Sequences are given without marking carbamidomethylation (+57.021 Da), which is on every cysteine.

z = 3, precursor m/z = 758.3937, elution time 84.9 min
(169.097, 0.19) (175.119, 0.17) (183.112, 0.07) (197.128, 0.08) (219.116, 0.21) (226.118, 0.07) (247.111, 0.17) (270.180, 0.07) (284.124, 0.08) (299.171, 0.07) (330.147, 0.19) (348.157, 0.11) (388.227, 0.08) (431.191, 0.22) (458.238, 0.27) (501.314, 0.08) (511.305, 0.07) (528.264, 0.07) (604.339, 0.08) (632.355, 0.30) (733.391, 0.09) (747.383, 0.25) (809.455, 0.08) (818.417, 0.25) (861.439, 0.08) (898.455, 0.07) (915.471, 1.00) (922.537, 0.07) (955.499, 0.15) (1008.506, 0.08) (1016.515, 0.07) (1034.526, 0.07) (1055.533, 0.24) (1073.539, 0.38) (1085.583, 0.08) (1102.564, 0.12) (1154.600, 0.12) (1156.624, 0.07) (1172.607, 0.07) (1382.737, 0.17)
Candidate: M[Oxidation]VTLPAFDPEAYLNAIVQHK, high
Calculated monoisotopic mass: 2272.1562 Da
Cleavages seen: 6 of 19
Annotation: 183.112 (b2-CH4SO), 219.116 (a2), 247.111 (b2), 299.171 (internal LNA), 330.147 (b3-H2O), 348.157 (b3), 431.191 (internal PAFD), 511.305 (y4), 809.455 (y7), 898.455 (y16-NH3 2+), 922.537 (y8), 1055.533 (b19-NH3 2+), 1382.737 (y12)

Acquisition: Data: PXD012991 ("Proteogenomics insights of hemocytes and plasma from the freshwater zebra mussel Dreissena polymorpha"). Sample origin: Dreissena polymorpha. The proteins were cleaved with trypsin. Mass spectrometer used: Q Exactive.